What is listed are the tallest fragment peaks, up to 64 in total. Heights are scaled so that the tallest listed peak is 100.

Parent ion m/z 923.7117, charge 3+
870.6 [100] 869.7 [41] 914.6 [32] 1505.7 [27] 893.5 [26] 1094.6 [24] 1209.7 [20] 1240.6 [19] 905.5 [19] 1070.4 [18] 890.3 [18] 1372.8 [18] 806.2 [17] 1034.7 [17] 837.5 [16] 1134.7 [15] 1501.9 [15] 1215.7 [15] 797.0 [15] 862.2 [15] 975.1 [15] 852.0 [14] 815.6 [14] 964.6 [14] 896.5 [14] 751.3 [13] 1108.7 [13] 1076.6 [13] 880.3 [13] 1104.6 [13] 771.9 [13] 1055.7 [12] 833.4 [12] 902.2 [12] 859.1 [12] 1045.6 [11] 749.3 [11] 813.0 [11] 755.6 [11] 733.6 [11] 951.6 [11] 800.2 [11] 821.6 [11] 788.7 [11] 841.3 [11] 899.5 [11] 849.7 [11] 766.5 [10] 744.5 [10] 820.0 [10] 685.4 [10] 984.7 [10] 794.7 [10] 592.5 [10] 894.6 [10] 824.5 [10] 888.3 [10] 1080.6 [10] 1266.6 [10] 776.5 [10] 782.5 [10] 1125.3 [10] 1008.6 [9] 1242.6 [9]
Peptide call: NSHYEAC[+57.0215]GNAC[+57.0215]PATC[+57.0215]ADRAAPSTC[+57.0215]K
Certainty: strong
Chemical formula: C108H169N37O41S4
Theoretical neutral mass: 2768.1160 Da
Error: -1.0 ppm
Intensity explained: 12%
Source protein: IgGFc-binding protein-like (LOC110091486, A0A6J0VEL6)
Location: 448-472
Taxon: Pogona vitticeps
Precursor neutral mass: 2768.113 Da
Order taken from the database: N1-Y4, E5-A6, G8-A10, P12-D17, R18-K25
Peaks accounted for: 833.4 -> y15++, 862.2 -> b7, 890.3 -> y8, 902.2 -> b8-NH3, 1034.7 -> y19++, 1134.7 -> y21++, 1505.7 -> y14

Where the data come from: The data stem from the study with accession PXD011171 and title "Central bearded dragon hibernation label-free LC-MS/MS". Organism(s): Pogona vitticeps. Protein cleavage by trypsin. Instrument used: Orbitrap Fusion Lumos. Low-resolution MS/MS; allow 0.5 m/z on fragment masses.